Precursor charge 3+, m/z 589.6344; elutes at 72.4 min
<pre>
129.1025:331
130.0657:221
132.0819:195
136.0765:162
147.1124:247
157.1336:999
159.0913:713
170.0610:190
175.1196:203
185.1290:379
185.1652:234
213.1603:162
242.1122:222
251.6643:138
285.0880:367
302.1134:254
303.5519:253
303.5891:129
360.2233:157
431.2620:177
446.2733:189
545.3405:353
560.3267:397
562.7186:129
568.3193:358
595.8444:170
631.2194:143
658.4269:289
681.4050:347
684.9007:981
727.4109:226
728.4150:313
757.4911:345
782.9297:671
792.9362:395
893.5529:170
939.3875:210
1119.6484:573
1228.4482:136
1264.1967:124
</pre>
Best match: WDTC(+71.04)APEVILHAVGGK
Chance of being right: 0.99
Molecular formula: C79H123N21O23S | Calculated monoisotopic mass: 1765.8821 Da | Cleavages seen: 9 of 15 | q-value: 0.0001 | Taxon: Bos taurus | Observed mass: 1765.881 Da | Residues the ladder does not order: W1-D2, T3-C4, P6-E7, V8-I9, V13-G15
Peaks accounted for: 147.1124 is y(1), 360.2233 is y(4), 431.2620 is y(5), 568.3193 is y(6), 681.4050 is y(7), 893.5529 is y(9), 1119.6484 is y(11), 560.3267 is y(11)^2+, 595.8444 is y(12)^2+, 302.1134 is b(2), 129.1025 is y(1)-H2O, 159.0913 is Imm-W

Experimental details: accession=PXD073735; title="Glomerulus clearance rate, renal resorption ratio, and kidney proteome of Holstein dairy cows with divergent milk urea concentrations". The sample material stems from Bos taurus. Sample details: strain: German Holstein; material: kidney cortex and medulla; medium: total mixed ration, 15% crude protein. The protease here was trypsin. The instrument used was Q Exactive HF.